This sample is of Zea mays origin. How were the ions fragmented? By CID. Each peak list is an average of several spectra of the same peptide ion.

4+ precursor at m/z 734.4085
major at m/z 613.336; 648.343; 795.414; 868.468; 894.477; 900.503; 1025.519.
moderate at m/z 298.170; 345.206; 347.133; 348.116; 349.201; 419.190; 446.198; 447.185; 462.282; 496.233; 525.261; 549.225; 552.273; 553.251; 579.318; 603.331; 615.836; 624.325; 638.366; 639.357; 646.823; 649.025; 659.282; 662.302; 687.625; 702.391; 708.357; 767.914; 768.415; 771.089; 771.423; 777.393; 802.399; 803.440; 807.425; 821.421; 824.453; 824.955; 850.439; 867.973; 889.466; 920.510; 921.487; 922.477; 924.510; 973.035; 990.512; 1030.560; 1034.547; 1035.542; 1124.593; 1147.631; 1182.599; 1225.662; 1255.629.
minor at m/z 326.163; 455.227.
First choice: VAPNIEPPATPLSLMQPRPPTPATIPTK [fairly confident, 90%]
Elemental formula: C133H220N34O38S | Intensity explained: 27% | Cleavages seen: 10 of 27 | Order not shown by the fragments: V1-E6, P7-A9, P17-I25, P26-K28
Annotation: y3 at 345.206, y12 2+ at 638.366, y13 2+ at 702.391, y14 2+ at 767.914, y15 2+ at 824.453, y16 2+ at 867.973, y17 2+ at 924.510, y18 2+ at 973.035, y18 3+ at 649.025, y22 3+ at 771.089, b6 at 624.325, b9 at 889.466, b10 at 990.512, int PLS at 298.170, y14 2+ M+1 at 768.415, y22 3+ M+1 at 771.423, y15 2+ M+1 at 824.955, y16 2+ M+1 at 868.468